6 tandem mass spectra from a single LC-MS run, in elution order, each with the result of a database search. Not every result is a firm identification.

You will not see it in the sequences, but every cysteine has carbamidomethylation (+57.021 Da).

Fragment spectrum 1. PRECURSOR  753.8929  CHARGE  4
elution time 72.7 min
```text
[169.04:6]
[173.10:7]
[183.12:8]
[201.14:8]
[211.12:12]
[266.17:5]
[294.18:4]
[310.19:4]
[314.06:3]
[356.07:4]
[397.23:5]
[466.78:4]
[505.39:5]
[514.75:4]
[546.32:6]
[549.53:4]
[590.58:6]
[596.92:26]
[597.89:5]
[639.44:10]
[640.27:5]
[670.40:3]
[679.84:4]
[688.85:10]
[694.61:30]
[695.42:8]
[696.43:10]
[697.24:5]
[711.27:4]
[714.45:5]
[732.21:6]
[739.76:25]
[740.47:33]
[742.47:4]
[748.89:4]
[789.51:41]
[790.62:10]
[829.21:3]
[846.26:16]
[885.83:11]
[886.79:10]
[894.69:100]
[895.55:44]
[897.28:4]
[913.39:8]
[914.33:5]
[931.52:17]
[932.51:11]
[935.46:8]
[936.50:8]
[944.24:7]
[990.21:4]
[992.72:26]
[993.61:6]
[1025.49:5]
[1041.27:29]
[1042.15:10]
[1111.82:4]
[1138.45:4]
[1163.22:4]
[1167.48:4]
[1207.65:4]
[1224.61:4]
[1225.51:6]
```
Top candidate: SLLSSAEN[Deamidated]EPPVPLVSNWRPPQPINNR
ID confidence: 50%
Other contenders: SLLSSAENEPPVPLVSNWRPPQPINNR at M+1 20%; SLLSSAENEPPVPLVSN[Deamidated]WRPPQPINNR 10%; SLLSSAENEPPVPLVSNWRPPQPINN[Deamidated]R 5%
From protein: Carbonic anhydrase 3 (CA3, P07451) | Location: 227-253
Identified fragments (top candidate):
- 173.10: a2
- 183.12: b2-H2O
- 201.14: b2
- 314.06: b3
- 546.32: y9 2+
- 596.92: y15 3+
- 639.44: y10 2+
- 670.40: b7-H2O
- 694.61: y18 3+
- 696.43: y11 2+
- 739.76: y12 2+
- 789.51: y13 2+
- 846.26: y14 2+
- 885.83: y15-H2O 2+ or y15-NH3 2+
- 894.69: y15 2+
- 935.46: y8
- 944.24: y16 2+
- 992.72: y17 2+
- 1041.27: y18 2+
- 1163.22: y20 2+
- 1207.65: b12-H2O
- 1225.51: b12

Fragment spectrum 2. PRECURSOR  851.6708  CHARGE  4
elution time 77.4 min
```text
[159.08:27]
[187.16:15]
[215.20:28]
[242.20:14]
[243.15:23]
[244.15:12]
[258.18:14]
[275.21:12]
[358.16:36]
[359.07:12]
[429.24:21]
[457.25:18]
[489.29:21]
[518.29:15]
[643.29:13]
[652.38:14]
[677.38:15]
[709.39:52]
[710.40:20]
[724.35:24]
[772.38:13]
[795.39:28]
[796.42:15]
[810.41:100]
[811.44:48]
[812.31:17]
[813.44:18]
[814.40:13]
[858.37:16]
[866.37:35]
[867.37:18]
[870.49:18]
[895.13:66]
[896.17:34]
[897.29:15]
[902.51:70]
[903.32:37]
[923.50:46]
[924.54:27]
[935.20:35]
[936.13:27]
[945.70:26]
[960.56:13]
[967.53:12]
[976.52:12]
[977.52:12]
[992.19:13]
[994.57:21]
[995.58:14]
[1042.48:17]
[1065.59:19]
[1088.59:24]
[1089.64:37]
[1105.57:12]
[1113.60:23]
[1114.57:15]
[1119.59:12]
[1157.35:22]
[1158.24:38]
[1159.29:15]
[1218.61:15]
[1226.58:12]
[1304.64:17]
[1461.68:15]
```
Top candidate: IEDVWGENVALTWTPPKDDGN[Deamidated]AAITGYTIQK
ID confidence: 65%
Other contenders: IEDVWGENVALTWTPPKDDGNAAITGYTIQK at M+1 5%
Identified fragments (top candidate):
- 159.08: Imm-W
- 215.20: a2
- 243.15: b2
- 258.18: y2-NH3
- 275.21: y2
- 358.16: b3
- 359.07: b3 M+1
- 429.24: a4
- 457.25: b4
- 489.29: y4
- 643.29: b5
- 652.38: y5
- 709.39: y6
- 710.40: y6 M+1
- 810.41: y7
- 811.44: y7 M+1
- 895.13: y17 2+
- 902.51: y25 3+
- 923.50: y8
- 924.54: y8 M+1
- 976.52: y9-H2O
- 994.57: y9
- 995.58: y9 M+1
- 1042.48: b9
- 1065.59: y10
- 1089.64: y20 2+
- 1113.60: b10
- 1114.57: b10 M+1
- 1226.58: b11

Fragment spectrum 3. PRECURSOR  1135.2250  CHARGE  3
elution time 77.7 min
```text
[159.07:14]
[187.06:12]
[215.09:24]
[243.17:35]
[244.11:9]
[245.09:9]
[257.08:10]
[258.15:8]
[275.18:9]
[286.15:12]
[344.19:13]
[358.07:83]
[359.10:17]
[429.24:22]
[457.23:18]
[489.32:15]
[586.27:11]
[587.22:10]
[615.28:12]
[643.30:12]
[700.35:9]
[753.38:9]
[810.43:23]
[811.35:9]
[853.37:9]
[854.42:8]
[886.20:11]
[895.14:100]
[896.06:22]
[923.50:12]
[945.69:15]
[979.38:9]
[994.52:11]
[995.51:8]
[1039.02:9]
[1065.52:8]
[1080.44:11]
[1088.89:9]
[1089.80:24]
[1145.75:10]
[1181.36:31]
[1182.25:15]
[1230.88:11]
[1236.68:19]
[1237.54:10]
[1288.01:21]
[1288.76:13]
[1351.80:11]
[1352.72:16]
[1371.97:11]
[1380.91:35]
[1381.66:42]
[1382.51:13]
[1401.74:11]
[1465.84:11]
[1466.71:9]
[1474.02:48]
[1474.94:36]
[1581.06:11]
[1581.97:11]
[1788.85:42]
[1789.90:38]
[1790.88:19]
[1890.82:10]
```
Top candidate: IEDVWGEN[Deamidated]VALTWTPPKDDGNAAITGYTIQK
ID confidence: 65%
Other contenders: IEDVWGENVALTWTPPKDDGN[Deamidated]AAITGYTIQK 10%
Identified fragments (top candidate):
- 159.07: Imm-W
- 215.09: a2
- 243.17: b2
- 257.08: y2-H2O
- 275.18: y2
- 358.07: b3
- 359.10: b3 M+1
- 429.24: a4
- 457.23: b4
- 489.32: y4
- 615.28: a5
- 643.30: b5
- 700.35: b6
- 810.43: y7
- 886.20: y17-H2O 2+
- 895.14: y17 2+
- 923.50: y8
- 945.69: y18 2+
- 994.52: y9
- 995.51: y9 M+1
- 1039.02: y19 2+
- 1065.52: y10
- 1088.89: y20 2+
- 1145.75: y21 2+
- 1181.36: y22 2+
- 1230.88: y23 2+
- 1236.68: y12
- 1237.54: y12 M+1
- 1288.01: y24 2+
- 1351.80: y13
- 1352.72: y25 2+
- 1381.66: y26 2+
- 1466.71: y14
- 1474.02: y27 2+
- 1788.85: y17
- 1789.90: y17 M+1

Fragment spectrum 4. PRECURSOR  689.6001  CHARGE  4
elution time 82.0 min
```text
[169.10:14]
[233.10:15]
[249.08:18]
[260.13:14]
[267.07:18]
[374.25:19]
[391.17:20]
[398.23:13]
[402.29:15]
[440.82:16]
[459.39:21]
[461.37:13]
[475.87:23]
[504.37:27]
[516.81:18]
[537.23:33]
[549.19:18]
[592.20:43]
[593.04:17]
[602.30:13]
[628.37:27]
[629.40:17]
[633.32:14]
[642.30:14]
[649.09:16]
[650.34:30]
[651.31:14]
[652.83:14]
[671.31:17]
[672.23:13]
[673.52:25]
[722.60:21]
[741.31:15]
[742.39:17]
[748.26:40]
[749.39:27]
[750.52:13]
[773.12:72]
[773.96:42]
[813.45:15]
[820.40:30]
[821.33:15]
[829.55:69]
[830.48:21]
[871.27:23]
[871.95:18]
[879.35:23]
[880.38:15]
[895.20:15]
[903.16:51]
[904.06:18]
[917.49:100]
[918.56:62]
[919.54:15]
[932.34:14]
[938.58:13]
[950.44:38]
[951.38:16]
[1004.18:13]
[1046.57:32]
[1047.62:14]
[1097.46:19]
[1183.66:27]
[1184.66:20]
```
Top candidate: FDKIEDMAM[Oxidation]LTFLHEPAVLYNLK at M+1
ID confidence: 90%
Mods: oxidation on M9 | Intensity explained: 68% | From protein: Myosin-7 (MYH7, P12883) | Location: 84-106
Identified fragments:
- 260.13: y2
- 374.25: y3
- 391.17: b3
- 459.39: y8 2+
- 475.87: b8 2+
- 504.37: b4
- 537.23: y4
- 549.19: b9 2+
- 592.20: y10 2+
- 633.32: b5
- 649.09: y11 2+
- 650.34: y5
- 651.31: y5 M+1
- 722.60: y12 2+
- 748.26: b6
- 749.39: y6
- 750.52: y6 M+1
- 773.12: y13 2+
- 820.40: y7
- 821.33: y7 M+1
- 829.55: y14 2+
- 879.35: b7
- 880.38: b7 M+1
- 903.16: y15 2+
- 917.49: y8
- 918.56: y8 M+1
- 932.34: b8-H2O
- 938.58: y16 2+
- 950.44: b8
- 951.38: b8 M+1
- 1004.18: y17 2+
- 1046.57: y9
- 1047.62: y9 M+1
- 1097.46: b9
- 1183.66: y10
- 1184.66: y10 M+1

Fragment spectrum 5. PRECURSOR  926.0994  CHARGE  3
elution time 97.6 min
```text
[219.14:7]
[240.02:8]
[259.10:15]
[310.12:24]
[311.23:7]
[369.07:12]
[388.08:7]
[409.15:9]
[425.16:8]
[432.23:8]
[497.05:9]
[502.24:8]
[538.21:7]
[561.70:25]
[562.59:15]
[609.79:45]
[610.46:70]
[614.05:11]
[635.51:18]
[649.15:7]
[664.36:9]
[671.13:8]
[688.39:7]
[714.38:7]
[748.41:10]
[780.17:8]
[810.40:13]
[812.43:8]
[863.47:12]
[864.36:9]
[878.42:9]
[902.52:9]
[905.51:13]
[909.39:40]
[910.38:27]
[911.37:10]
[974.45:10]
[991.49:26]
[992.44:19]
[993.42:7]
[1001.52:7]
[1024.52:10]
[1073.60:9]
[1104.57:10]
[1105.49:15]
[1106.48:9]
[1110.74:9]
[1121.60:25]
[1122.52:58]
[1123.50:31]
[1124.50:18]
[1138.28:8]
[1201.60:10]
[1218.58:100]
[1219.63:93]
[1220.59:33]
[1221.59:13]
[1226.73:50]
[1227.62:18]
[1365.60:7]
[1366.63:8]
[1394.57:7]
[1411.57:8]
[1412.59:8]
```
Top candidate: [Formyl]-FSKEEVDQMFAAFPPDVTGNLDYK
ID confidence: 60%
Other contenders: FS[Formyl]KEEVDQMFAAFPPDVTGNLDYK 25%
From protein: Myosin regulatory light chain 2, ventricular/cardiac muscle isoform (MYL2, P10916) | Location: 130-153
Identified fragments (top candidate):
- 310.12: y2
- 425.16: y3
- 432.23: b7 2+
- 502.24: b4-H2O
- 538.21: y4
- 561.70: b9 2+ or y10 2+
- 609.79: y11 2+
- 635.51: b10 2+
- 649.15: b5
- 671.13: b11 2+
- 748.41: b6
- 780.17: b13 2+
- 810.40: y7
- 863.47: b7
- 909.39: y8
- 910.38: y8 M+1
- 974.45: b8-NH3
- 991.49: b8
- 992.44: b8 M+1
- 1024.52: y9
- 1104.57: y10-NH3 or b9-H2O
- 1105.49: b9-NH3
- 1106.48: b9-NH3 M+1
- 1121.60: y10
- 1122.52: b9
- 1123.50: b9 M+1
- 1201.60: y11-NH3
- 1218.58: y11
- 1219.63: y11 M+1
- 1365.60: y12
- 1394.57: b12-NH3
- 1411.57: b12
- 1412.59: b12 M+1

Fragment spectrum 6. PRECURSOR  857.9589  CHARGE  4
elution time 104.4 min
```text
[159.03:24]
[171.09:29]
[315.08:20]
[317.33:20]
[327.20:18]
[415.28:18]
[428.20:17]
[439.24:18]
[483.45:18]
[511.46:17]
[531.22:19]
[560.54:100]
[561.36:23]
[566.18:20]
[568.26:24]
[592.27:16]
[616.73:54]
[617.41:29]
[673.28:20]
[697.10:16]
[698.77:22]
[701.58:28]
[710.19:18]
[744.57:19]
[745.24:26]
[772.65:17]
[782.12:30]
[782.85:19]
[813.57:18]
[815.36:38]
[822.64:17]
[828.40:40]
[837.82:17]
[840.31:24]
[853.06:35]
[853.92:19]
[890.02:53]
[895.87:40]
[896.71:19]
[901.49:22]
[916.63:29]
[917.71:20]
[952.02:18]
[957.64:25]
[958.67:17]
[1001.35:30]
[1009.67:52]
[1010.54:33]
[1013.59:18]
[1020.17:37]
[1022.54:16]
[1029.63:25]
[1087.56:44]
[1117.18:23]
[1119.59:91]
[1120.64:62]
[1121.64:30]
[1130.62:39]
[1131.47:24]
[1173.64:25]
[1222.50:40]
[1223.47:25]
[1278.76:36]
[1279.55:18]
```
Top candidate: GLSDGEWQLVLNVWGKVEADIPGHGQEVLIR[Methyl]
ID confidence: 60%
Other contenders: GLSDGEWQLVLNVWGKVEADIPGHGQE[Methyl]VLIR 25%
From protein: Myoglobin (MB, P02144) | Location: 2-32
Identified fragments (top candidate):
- 159.03: Imm-W
- 171.09: b2
- 415.28: y3
- 483.45: y8 2+
- 531.22: a6
- 560.54: y10 2+
- 616.73: y11 2+
- 744.57: y20 3+
- 745.24: b7
- 815.36: y22 3+
- 828.40: y7
- 853.06: y23 3+
- 895.87: y24 3+
- 916.63: y17 2+
- 957.64: y25 3+
- 1009.67: y18 2+
- 1022.54: y9
- 1119.59: y10
- 1120.64: y10 M+1
- 1222.50: y22 2+
- 1278.76: y23 2+

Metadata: The sample analysed here came from Homo sapiens. The sample: material: skeletal muscle biopsy; clinical group: healthy (no neuromuscular disorder); extract: whole tissue protein lysate, tryptic digest. Digestion of the proteins employed trypsin. Instrument: Orbitrap Fusion Lumos; fragmentation: HCD. Fragment tolerance: 0.5 m/z.